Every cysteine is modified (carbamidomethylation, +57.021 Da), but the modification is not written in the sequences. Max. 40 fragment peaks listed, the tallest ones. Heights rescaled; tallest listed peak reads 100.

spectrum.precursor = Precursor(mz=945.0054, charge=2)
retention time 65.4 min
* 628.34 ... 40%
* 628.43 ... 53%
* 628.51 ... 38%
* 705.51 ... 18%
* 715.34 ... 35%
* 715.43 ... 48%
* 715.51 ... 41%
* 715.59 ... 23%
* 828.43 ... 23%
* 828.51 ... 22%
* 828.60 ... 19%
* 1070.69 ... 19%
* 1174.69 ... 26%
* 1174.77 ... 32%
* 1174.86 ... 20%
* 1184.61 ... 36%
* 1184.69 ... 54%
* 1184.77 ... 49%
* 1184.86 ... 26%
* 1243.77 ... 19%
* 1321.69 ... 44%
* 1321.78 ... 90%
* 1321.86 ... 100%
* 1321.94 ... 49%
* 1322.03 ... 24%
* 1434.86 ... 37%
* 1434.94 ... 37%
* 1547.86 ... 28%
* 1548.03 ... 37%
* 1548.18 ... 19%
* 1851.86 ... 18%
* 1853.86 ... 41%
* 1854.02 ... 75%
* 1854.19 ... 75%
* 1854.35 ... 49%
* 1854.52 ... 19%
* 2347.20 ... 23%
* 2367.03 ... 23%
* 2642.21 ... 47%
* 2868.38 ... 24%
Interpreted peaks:
m/z 628.43: y_5
m/z 715.43: y_6
m/z 828.43: y_7
m/z 1070.69: y_9
m/z 1184.69: y_10
m/z 1321.86: y_11
m/z 1434.86: y_12
m/z 1548.03: y_13
m/z 705.51: b_6
m/z 1174.77: b_10
m/z 1243.77: b_11-H2O
Possible peptides:
1. NNILLHNNQISPENIR | 99%
Calculated monoisotopic mass: 1887.9915 Da
Explained intensity: 29%
Backbone bonds with an ion: 8 of 15
Observed mass: 1887.996 Da
Stretches of unproven order: N1-I3, N8-Q9, P12-R16

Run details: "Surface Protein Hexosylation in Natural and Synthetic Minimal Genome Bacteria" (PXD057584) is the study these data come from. The study covers Mycoplasmoides genitalium G37 and Mycoplasma mycoides subsp. capri str. GM12. Sample conditions: strain: JCVI-Syn3A; material: membrane-enriched cell fraction; genotype: synthetic minimal genome; medium: SP4 medium with 3 mg/mL maltose; time: stationary phase; extract: trypsin/Lys-C digest, C18 cleanup. Protease: trypsin. Note that the instrument was LTQ Orbitrap Velos Pro. Expect fragment mass errors of up to 0.5 m/z.